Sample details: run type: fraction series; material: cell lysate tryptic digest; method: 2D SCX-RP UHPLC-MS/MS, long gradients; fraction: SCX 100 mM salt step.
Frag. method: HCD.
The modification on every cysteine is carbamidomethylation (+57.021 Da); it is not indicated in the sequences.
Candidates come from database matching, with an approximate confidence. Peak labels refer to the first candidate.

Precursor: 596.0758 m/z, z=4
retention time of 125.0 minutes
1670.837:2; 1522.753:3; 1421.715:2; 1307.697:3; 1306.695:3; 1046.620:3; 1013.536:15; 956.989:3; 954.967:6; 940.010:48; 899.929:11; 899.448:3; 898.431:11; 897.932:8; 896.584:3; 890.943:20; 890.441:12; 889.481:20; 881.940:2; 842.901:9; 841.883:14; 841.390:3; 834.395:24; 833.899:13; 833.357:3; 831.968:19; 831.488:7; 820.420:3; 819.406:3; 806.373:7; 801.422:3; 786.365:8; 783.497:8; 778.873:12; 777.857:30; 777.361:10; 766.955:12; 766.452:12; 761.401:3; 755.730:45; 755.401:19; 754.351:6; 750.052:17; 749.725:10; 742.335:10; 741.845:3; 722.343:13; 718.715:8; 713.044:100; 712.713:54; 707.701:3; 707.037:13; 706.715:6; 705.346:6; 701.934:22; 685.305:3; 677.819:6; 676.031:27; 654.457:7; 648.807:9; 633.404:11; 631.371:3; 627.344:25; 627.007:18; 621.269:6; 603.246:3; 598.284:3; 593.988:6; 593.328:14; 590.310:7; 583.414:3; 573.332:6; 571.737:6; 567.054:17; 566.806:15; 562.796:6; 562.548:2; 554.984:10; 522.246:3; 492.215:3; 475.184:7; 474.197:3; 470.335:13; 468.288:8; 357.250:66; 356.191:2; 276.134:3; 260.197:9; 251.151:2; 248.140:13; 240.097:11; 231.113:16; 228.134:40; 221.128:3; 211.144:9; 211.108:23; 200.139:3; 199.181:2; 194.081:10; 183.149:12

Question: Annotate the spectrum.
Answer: y3 357.25, y16(2+) 940.01, b2 228.13, y17(3+) 676.03, y16(3+) iso1 627.34, b2-NH3 211.11, y12(2+) 701.93, y15(2+) 889.48, y14(2+) 831.97, y16(3+) 627.01, y17(2+) 1013.54, y15(3+) 593.33, y4 470.34, y13(2+) iso1 766.96, y13(2+) 766.45, y11(2+) 633.40, b15(2+) 899.93, y14(3+) 554.98, y2 260.20, y7 783.50, y18(3+) 718.72, y12(3+) 468.29, y6 654.46, b11-NH3(2+) 685.31, y8 896.58, a2 200.14, y19(3+) 761.40, y5 583.41, b7-NH3 833.36, b3 356.19

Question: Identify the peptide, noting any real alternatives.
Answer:
* VQQFTDMEHNRVLEALLPLK, 99%

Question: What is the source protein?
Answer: Fatty acid synthase (FASN, P49327), residues 2372 to 2391.

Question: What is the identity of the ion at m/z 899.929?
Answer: m/z 899.929 is assigned as b15(2+), that is, the first 15 residues (VQQFTDMEHNRVLEA), charge 2+.

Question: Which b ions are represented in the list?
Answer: b2, b3 and b15.